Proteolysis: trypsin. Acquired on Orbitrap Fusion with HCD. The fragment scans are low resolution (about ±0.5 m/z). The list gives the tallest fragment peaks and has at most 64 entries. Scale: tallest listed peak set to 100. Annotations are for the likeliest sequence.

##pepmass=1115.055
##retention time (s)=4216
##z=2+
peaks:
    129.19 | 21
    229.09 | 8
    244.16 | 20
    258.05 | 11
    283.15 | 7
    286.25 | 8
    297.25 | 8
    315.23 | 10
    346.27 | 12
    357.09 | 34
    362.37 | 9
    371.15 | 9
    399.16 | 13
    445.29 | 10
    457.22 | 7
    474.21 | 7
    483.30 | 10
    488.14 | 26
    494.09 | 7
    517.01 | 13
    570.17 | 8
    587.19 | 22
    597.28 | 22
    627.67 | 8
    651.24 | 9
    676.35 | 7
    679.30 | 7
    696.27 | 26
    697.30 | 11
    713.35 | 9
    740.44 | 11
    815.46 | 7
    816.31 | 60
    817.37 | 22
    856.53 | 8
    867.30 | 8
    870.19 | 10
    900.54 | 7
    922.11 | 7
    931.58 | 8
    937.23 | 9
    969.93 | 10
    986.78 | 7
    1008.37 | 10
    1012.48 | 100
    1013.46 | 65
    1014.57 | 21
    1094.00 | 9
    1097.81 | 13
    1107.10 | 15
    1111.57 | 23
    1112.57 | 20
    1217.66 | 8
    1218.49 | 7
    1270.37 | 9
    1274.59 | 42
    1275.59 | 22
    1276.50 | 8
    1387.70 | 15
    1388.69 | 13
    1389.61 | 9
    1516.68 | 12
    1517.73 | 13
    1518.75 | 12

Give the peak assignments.
y2: 244.16
y8: 816.31
y10: 1012.48
y11: 1111.57
y12: 1274.59
y13: 1387.70
y14: 1516.68
b3: 315.23
b7: 713.35
b11: 1217.66
y16-H2O++: 856.53
b3-H2O: 297.25
b5-NH3: 483.30
b6-NH3: 597.28
b7-NH3: 696.27
b7-NH3 13C: 697.30
y8 13C: 817.37
y10 13C: 1013.46
y11 13C: 1112.57
b11 13C: 1218.49
y12 13C: 1275.59
y13 13C: 1388.69
y14 13C: 1517.73

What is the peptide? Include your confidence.
1. QSVANNVEIYVPVPSDADSPK (prob. 99%)